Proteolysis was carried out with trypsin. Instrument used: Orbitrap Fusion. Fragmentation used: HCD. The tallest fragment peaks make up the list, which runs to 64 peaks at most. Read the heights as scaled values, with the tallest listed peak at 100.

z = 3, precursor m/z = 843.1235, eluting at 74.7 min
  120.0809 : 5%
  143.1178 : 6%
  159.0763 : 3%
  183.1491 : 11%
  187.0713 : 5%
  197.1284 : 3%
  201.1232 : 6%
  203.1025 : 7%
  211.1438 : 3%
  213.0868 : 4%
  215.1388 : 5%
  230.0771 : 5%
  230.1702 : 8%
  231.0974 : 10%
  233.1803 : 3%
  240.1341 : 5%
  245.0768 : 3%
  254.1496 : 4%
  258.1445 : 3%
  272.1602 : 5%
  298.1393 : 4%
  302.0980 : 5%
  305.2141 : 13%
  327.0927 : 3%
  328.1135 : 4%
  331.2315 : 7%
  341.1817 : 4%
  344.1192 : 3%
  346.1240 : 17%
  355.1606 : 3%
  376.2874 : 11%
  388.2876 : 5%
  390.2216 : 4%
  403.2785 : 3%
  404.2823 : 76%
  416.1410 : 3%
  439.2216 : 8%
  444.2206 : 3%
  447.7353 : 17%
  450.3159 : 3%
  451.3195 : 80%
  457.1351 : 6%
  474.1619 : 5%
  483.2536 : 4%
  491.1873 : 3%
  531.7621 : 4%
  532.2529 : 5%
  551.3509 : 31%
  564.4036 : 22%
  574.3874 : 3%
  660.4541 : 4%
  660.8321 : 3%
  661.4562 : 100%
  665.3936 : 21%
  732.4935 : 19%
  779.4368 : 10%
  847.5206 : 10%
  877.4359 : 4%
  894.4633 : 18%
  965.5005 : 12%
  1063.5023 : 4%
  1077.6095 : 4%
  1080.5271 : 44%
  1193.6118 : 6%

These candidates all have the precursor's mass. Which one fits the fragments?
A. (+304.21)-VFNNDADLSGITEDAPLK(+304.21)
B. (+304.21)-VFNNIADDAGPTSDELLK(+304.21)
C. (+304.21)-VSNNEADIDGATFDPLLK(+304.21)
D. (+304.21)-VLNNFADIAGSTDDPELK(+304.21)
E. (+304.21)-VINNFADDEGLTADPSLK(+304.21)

(+304.21)-VFNNDADLSGITEDAPLK(+304.21), labeled A. For the b and y ions, the match counts are 15 for A, 7 for B, 3 for C, 3 for D and 4 for E.

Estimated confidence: 99%
Fragment matches: immonium F (120.0809); int(DA-CO) (159.0763); int(PL-CO) (183.1491); int(DA) (187.0713); int(IT-H2O) (197.1284); int(LS) (201.1232); int(TE-CO) (203.1025); int(PL) (211.1438); int(TE-H2O) (213.0868); int(IT) (215.1388); int(ND) (230.0771); int(TE) (231.0974); int(LSG-H2O) (240.1341); int(ED) (245.0768); int(GIT-H2O) (254.1496); int(LSG) (258.1445); int(GIT) (272.1602); int(DAD) (302.0980); whole tag (305.2141); int(TED-H2O) (328.1135); y(3) 2+ (331.2315); int(NND) (344.1192); int(TED) (346.1240); a(1) (376.2874); b(1) (404.2823); int(NDAD) (416.1410); y(1) (451.3195); int(FNND) (491.1873); b(2) (551.3509); y(2) (564.4036); y(3) (661.4562); b(3) (665.3936); y(4) (732.4935); b(4) (779.4368); y(5) (847.5206); b(5)-NH3 (877.4359); b(5) (894.4633); b(6) (965.5005); b(7)-NH3 (1063.5023); y(7) (1077.6095); b(7) (1080.5271); b(8) (1193.6118)